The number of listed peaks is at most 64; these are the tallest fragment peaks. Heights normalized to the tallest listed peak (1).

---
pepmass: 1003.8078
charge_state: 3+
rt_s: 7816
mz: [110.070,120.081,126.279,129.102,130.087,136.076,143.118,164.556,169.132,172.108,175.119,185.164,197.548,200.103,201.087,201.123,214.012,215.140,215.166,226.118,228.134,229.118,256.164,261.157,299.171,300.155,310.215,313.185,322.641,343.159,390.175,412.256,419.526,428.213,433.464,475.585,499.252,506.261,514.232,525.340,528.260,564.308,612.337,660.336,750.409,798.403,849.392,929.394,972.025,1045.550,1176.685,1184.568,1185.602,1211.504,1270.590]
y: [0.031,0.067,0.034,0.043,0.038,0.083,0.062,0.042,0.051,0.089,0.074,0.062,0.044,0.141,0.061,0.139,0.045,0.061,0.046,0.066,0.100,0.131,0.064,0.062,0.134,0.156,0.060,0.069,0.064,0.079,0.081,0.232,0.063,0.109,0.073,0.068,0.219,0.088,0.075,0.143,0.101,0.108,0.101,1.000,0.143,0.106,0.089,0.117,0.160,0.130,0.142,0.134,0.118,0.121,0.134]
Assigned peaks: 506.26 is y4 | 660.34 is y6 | 200.10 is b2 | 299.17 is b3 | 428.21 is b4 | 499.25 is b5 | 612.34 is b6 | 798.40 is b8 | 129.10 is y1-H2O | 130.09 is y1-NH3 | 172.11 is a2 | 256.16 is internal-AIA | 300.16 is internal-AVE | 514.23 is internal-PGPFD | 120.08 is imm F | 136.08 is imm Y
Best candidate: [Carbamidomethyl]-AAVEAIADLIDSSELNEDYC[Carbamidomethyl]IPGPFDK
Assignment confidence: weak
Measured neutral mass: 3008.402 Da

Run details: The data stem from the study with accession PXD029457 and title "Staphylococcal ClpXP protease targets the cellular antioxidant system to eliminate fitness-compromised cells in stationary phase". Sample from Staphylococcus aureus. Digestion: trypsin. These spectra were measured on Orbitrap Fusion Lumos.